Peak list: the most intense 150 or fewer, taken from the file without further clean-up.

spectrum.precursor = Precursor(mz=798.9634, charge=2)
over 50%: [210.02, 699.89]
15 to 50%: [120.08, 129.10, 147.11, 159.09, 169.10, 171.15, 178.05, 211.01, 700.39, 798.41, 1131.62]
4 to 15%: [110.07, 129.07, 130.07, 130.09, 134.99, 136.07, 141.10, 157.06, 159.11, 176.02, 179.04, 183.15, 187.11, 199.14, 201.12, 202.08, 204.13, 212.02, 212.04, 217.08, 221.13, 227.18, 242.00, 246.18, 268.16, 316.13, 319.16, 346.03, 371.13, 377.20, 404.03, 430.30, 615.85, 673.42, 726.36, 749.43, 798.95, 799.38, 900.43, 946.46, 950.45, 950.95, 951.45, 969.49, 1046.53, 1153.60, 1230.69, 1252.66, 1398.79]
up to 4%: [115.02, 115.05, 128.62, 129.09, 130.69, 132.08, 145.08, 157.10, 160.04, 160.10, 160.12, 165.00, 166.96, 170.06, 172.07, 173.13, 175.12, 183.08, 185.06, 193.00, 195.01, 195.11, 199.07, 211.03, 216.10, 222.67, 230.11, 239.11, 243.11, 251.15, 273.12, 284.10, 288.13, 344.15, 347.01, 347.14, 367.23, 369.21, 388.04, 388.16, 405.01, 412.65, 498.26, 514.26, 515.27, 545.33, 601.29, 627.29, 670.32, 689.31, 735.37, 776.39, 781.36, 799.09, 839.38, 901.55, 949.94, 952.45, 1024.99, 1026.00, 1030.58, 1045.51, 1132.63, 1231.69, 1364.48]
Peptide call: VVPAVTEEVKDALVK (0.99)
Modifications: none
Molecular formula: C72H125N17O23
Monoisotopic mass: 1595.9134 Da
Intensity explained: 31%
Backbone bonds with an ion: 10 of 14
Stretches of unproven order: P3-A4, E7-V9, A12-L13
Fragment assignments: 129.10 -> y1-H2O+, 130.09 -> y1-NH3+, 147.11 -> y1+, 171.15 -> a2+, 199.14 -> b2+, 246.18 -> y2+, 268.16 -> int(VPA), 367.23 -> b4+, 369.21 -> int(PAVT), 430.30 -> y4+, 498.26 -> int(PAVTE), 545.33 -> y5+, 615.85 -> y11++, 627.29 -> int(PAVTEE), 673.42 -> y6+, 699.89 -> y13++, 700.39 -> y13++ isotope, 749.43 -> y14++, 1030.58 -> y9+, 1131.62 -> y10+, 1132.63 -> y10+ isotope, 1230.69 -> y11+, 1231.69 -> y11+ isotope, 1398.79 -> y13+

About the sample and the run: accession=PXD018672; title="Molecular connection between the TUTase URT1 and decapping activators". The sample was taken from Arabidopsis thaliana. Proteins were proteolysed with trypsin.